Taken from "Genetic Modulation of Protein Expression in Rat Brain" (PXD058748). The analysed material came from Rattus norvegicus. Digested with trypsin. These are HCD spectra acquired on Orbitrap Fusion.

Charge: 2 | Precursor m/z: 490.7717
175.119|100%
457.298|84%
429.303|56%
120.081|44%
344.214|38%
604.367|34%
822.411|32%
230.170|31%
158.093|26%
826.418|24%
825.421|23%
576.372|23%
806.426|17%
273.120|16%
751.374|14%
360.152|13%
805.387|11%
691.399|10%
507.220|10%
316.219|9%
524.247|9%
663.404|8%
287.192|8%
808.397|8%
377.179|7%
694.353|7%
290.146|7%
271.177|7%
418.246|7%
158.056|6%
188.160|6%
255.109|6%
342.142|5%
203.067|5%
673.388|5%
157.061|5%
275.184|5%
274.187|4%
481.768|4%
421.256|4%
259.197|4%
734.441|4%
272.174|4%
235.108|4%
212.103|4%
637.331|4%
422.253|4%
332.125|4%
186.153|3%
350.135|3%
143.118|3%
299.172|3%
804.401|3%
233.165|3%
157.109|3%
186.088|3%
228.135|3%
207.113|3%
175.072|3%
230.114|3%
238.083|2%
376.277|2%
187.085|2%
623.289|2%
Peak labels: y1 +R (175.12); y2 +D (290.15); y3 +S (377.18); y4 +F (524.25); y5 +L (637.33); y6 +G (694.35); b1 +(tmt)-G (287.19); b2 +G (344.21); b3 +L (457.30); b4 +F (604.37); b5 +S (691.40); b6 +D (806.43); y1-H2O (157.11); y1-NH3 (158.09); y2-NH3 (273.12); y3-NH3 (360.15); y4-NH3 (507.22); b5-H2O (673.39); a1 (259.20); a2 (316.22); a3 (429.30); a4 (576.37); a5 (663.40); precursor-H2O 2+ (481.77); internal SD-CO (175.07); internal SD (203.07); internal FS-CO (207.11); internal FS (235.11); internal FSD-H2O (332.13); internal FSD (350.14); F immonium (120.08); cleaved tag (230.17)
Candidate: (tmt)-GGLFSDR, secure
Elemental formula: C40[13C]4H70N11[15N]O13 | Monoisotopic mass: 979.5290 Da | Matched intensity: 73% | Cleavages seen: 6 of 6 | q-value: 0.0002 | Observed mass: 979.529 Da | Order taken from the database: none